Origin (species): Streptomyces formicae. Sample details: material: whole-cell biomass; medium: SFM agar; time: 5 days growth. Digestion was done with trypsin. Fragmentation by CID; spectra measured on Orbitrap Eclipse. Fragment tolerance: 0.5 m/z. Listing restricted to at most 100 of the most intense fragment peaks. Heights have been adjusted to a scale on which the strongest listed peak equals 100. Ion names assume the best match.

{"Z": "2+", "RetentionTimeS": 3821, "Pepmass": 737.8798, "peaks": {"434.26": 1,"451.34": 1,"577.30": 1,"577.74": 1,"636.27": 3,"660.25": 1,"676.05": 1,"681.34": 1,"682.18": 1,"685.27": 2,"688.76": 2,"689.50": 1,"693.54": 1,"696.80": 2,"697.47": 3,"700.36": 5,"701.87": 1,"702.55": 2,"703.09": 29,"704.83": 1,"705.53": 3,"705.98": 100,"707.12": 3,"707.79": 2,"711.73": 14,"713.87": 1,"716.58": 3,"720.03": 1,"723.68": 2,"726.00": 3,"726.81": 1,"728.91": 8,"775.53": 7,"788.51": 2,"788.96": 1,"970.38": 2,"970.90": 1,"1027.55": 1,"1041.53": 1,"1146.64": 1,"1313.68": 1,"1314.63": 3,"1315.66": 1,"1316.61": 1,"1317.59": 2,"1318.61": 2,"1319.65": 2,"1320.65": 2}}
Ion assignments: {"700.36": "y6+", "775.53": "b4+", "728.91": "parent-H2O++"}
Putative peptide: [TMTpro]-ELLDM[Oxidation]YGGTR
Confidence in the match: 0.90
Alternatives: none
Modified residues: a TMTpro tag on the N-terminus and oxidation on M5 | Calculated mass: 1473.7458 Da | Matched intensity: 9% | Bonds covered: 1 of 9 | Protein match: Putative serine/threonine phosphatase (KY5_4006, A0A291QC24) | Species: Streptomyces formicae | Residues the ladder does not order: E1-D4, M5-R10